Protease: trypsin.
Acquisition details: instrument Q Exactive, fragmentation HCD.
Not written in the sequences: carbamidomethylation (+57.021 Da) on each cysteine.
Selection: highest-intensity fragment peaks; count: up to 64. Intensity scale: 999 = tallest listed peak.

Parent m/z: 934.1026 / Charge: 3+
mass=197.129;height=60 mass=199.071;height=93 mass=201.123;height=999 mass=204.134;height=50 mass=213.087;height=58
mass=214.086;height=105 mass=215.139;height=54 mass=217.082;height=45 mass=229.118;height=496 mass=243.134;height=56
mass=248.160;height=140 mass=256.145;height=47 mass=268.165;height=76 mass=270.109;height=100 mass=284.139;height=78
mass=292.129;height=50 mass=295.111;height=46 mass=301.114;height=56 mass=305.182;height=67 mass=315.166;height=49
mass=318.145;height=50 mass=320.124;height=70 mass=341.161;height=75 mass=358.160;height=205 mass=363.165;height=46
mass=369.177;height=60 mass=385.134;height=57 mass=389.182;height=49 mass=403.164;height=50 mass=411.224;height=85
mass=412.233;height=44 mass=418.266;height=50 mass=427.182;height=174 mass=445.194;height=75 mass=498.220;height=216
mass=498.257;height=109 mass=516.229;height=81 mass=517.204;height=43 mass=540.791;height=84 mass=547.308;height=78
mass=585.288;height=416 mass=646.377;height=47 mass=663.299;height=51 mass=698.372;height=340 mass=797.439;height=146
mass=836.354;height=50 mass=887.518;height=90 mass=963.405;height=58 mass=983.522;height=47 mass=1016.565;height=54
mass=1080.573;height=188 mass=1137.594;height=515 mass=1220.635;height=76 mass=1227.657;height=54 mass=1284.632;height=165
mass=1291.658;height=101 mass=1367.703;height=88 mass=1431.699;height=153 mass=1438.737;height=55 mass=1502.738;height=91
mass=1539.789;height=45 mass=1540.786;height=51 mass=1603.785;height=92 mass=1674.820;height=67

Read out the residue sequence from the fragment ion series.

Precursor m/z 934.1026 at 3+ works out to 2799.286 Da neutral mass.

Beginning at water plus a proton (19.018), read the y ions from the C-terminus:
y2 248.160: +229.142 = a gap, perhaps K + T
y3 411.224: +163.064 = Y
y4 498.257: +87.033 = S
y5 585.288: +87.031 = S
y6 698.372: +113.084 = L/I
y7 797.439: +99.067 = V
y8 983.522: +186.083 = W
y9 1080.573: +97.051 = P
y10 1137.594: +57.021 = G
y11 1284.632: +147.038 = M(+15.99)
y12 1431.699: +147.067 = F
y13 1502.738: +71.039 = A
y14 1603.785: +101.047 = T
y15 1674.820: +71.035 = A
Difference between MH+ and the last y ion: 1125.47 = an unresolved gap

In the b series, reading runs from the N-terminus and begins at a proton (1.007):
b2 229.118: +228.111 = a gap, perhaps D + L/I, or E + V, or M + P
b3 358.160: +129.042 = E
b4 445.194: +87.034 = S
b5 516.229: +71.035 = A
b6 663.299: +147.070 = F
b 963.405: +300.106 = a gap, perhaps H + Y, or N + W

b 963.405 plus y 1674.820 differs from the neutral mass plus two protons by 163.08 = Y

From these steps alone: [228.111 Da]ESAF[300.106 Da]YATAFM[Oxidation]GPWVLSSY[229.142 Da]. L stands for leucine or isoleucine, which have the same mass.

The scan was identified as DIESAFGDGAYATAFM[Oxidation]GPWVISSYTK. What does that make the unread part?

DI weighs 228.111, for the gap of 228.111.
GDGA weighs 300.107, for the gap of 300.106.
TK weighs 229.143, for the gap of 229.142.
Calculated mass 2799.274 Da; observed 2799.286 Da.

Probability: 99%
Peak labels: 248.160 -> y2, 411.224 -> y3, 498.257 -> y4, 585.288 -> y5, 698.372 -> y6, 797.439 -> y7, 983.522 -> y8, 1080.573 -> y9, 540.791 -> y9²⁺, 1137.594 -> y10, 1284.632 -> y11, 1431.699 -> y12, 1502.738 -> y13, 1603.785 -> y14, 1674.820 -> y15, 229.118 -> b2, 358.160 -> b3, 445.194 -> b4, 516.229 -> b5, 663.299 -> b6, 963.405 -> b10, 284.139 -> y5-H2O²⁺, 1220.635 -> y11-CH4SO, 1367.703 -> y12-CH4SO, 1438.737 -> y13-CH4SO, 1539.789 -> y14-CH4SO, 427.182 -> b4-H2O, 498.220 -> b5-H2O, 201.123 -> a2, 199.071 -> internal-ES-H2O, 215.139 -> internal-IE-CO, 217.082 -> internal-ES, 243.134 -> internal-IE, 292.129 -> internal-GAY, 295.111 -> internal-FM[Oxidation], 301.114 -> internal-GDGA, 320.124 -> internal-FGD, 341.161 -> internal-GPW, 363.165 -> internal-SAFG, 1540.786 -> y14-CH4SO M+1